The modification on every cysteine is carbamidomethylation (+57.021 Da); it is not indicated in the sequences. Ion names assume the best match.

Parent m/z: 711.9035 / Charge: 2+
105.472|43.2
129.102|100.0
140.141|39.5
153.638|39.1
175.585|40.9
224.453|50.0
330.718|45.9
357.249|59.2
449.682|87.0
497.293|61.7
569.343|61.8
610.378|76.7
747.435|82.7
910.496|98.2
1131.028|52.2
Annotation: y1-H2O = 129.102; y4 = 497.293; y5 = 610.378; y6 = 747.435; y7 = 910.496
Putative peptide: IGDVKYHLGHRK
Match confidence: 90%
Theoretical neutral mass: 1421.7892 Da | Mass error: +2.3 ppm | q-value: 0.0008 | Measured neutral mass: 1421.792 Da | Residues the ladder does not order: I1-K5, G9-K12

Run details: The study covers Leishmania tarentolae and Trypanosoma cruzi cruzi. The proteins underwent trypsin digestion. Instrument for these spectra: Q Exactive.